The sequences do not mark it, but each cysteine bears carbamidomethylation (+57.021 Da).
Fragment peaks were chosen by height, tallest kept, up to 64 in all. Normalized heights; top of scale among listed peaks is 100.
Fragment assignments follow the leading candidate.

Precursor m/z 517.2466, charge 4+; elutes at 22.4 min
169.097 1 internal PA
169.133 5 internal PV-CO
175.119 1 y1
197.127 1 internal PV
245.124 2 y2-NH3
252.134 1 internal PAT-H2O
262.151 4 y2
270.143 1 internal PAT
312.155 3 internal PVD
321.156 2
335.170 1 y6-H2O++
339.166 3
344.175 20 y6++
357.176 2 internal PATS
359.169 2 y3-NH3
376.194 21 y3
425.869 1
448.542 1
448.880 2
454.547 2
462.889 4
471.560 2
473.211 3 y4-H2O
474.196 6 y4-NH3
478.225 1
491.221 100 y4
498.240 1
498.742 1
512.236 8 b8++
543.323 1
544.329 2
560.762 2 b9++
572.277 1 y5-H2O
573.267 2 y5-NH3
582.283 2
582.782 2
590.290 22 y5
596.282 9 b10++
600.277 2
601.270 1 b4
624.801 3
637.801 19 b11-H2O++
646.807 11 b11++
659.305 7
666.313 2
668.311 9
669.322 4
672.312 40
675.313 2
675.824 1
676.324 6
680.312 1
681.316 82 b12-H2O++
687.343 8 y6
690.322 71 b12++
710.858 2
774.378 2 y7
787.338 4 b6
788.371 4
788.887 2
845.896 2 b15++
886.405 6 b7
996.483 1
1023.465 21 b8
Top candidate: WREEGEVHPATSPVDNSR (prob. 99%)
Mods: none | Formula: C87H132N28O31 | Calculated mass: 2064.9613 Da | Measured neutral mass: 2064.957 Da

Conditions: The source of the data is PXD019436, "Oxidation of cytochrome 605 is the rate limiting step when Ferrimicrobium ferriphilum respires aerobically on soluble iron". Taxon: Ferrimicrobium acidiphilum DSM 19497. Experimental condition: strain: DSM 19497; material: cells. Cleaved with trypsin. Acquisition details: instrument Orbitrap Fusion, fragmentation HCD.